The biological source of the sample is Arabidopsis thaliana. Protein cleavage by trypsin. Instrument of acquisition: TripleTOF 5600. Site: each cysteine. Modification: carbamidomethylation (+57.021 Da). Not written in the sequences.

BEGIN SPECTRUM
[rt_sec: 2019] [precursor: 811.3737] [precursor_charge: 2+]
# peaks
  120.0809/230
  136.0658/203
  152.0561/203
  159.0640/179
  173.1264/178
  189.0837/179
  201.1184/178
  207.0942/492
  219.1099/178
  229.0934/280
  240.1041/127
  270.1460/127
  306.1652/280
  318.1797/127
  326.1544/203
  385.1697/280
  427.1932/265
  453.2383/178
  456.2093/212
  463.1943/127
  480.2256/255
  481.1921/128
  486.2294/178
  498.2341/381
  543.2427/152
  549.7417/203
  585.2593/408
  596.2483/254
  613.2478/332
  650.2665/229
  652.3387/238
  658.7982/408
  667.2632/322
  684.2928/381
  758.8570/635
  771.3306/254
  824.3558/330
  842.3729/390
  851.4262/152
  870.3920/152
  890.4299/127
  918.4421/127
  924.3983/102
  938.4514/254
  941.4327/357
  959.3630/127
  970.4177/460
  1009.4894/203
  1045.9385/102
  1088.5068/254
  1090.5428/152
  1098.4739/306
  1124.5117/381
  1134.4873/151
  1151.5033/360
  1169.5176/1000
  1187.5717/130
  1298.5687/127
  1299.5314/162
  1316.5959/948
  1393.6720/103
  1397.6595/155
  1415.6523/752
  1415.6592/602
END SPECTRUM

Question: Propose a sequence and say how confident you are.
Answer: NNPTADASAQQAFVTS
Confidence in the match: near certain

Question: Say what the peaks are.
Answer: 120.0809 (Imm-F), 189.0837 (y2-H2O), 207.0942 (y2), 229.0934 (b2), 270.1460 (PTA internal), 306.1652 (y3), 318.1797 (AFV internal), 385.1697 (PTAD internal), 427.1932 (b4), 453.2383 (y4), 456.2093 (PTADA internal), 480.2256 (b5-H2O), 498.2341 (b5), 543.2427 (PTADAS internal), 585.2593 (a6), 613.2478 (b6), 652.3387 (y6), 667.2632 (b7-NH3), 684.2928 (b7), 771.3306 (b8), 824.3558 (b9-H2O), 842.3729 (b9), 851.4262 (y8), 938.4514 (y9), 970.4177 (b10), 1009.4894 (y10), 1098.4739 (b11), 1124.5117 (y11), 1151.5033 (b12-H2O), 1169.5176 (b12), 1298.5687 (b13-H2O), 1316.5959 (b13), 1393.6720 (y14), 1397.6595 (b14-H2O), 1415.6523 (b14)

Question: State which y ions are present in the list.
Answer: y2, y3, y4, y6, y8, y9, y10, y11 and y14.

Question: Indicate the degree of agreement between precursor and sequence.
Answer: The calculated m/z comes out at 811.3763, for an error of -3.2 ppm.

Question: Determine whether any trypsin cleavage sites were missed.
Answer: Count: 0.

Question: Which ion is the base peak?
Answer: The m/z 1169.5176 peak is b12, meaning the first 12 residues (NNPTADASAQQA), charge 1+.